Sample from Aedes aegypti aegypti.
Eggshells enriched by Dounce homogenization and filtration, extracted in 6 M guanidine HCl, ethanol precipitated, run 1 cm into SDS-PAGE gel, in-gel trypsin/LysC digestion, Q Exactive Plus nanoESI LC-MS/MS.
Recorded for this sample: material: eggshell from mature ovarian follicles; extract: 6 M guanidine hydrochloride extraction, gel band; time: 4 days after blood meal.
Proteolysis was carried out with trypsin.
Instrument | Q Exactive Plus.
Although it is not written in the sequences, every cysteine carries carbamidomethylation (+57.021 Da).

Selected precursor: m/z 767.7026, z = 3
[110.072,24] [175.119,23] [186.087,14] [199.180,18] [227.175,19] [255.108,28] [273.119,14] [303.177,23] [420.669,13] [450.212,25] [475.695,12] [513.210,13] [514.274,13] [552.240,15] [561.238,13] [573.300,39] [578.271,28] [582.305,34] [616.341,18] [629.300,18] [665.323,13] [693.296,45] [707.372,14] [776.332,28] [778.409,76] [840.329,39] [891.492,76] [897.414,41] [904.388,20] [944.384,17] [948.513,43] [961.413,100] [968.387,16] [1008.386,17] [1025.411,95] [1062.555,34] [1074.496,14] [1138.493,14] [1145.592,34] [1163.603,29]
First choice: LLLHDDAIGNTLGQM[Oxidation]DQM[Oxidation]QR - 99%
PTMs: oxidation on M15 and oxidation on M18 | Intensity explained: 91% | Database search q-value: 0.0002 | Measured neutral mass: 2300.086 Da
Peak labels: {"110.072": "imm(H)", "175.119": "y1", "186.087": "internal GQ", "199.180": "a2", "227.175": "b2", "255.108": "internal GNT-H2O", "273.119": "internal GNT", "303.177": "y2", "420.669": "y6^2", "450.212": "y3", "475.695": "y7-H2O^2", "513.210": "y8^2", "514.274": "y4-CH4SO", "561.238": "y4-NH3", "573.300": "b11-H2O^2", "578.271": "y4", "582.305": "b11^2", "629.300": "y5-CH4SO", "693.296": "y5", "707.372": "b6", "776.332": "y6-CH4SO", "778.409": "b7", "840.329": "y6", "891.492": "b8", "904.388": "y16-NH3^2", "948.513": "b9", "961.413": "y8-CH4SO", "968.387": "y7", "1008.386": "y8-NH3", "1025.411": "y8", "1062.555": "b10", "1074.496": "y9-CH4SO", "1138.493": "y9", "1145.592": "b11-H2O", "1163.603": "b11"}